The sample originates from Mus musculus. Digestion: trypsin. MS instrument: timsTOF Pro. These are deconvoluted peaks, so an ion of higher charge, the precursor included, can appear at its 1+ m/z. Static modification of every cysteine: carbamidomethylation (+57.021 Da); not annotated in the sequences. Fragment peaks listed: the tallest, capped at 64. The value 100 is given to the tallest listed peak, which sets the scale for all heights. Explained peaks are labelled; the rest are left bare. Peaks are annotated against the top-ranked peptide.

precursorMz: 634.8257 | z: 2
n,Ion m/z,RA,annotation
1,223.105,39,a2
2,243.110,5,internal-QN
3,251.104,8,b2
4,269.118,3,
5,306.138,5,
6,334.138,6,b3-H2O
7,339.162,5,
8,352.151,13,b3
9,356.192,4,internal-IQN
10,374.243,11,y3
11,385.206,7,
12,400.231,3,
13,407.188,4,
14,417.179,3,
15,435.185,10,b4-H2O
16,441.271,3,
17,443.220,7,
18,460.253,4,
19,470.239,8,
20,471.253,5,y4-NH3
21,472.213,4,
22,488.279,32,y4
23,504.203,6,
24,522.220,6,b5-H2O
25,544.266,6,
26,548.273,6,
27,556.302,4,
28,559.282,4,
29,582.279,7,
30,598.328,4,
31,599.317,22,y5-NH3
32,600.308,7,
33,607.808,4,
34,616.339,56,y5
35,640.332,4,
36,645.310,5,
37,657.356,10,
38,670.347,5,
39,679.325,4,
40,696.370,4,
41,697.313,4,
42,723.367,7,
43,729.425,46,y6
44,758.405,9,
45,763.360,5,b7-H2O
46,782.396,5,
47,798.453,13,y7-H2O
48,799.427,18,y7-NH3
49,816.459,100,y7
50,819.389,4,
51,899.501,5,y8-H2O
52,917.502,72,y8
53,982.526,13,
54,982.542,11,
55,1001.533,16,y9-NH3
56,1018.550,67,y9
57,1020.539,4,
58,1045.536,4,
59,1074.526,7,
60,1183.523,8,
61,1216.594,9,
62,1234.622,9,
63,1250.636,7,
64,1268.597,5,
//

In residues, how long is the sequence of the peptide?
Peptide length = 11 residues.

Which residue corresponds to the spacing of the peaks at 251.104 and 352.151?
A gap of 101.047 fits threonine (T), residue mass 101.048.

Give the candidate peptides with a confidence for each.
SYTTSIQNLNK
How sure: very high
Other candidates: n/a

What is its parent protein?
Lactotransferrin (Ltf, P08071), residues 341 to 351.

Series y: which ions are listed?
y3, y4, y5, y6, y7, y8 and y9.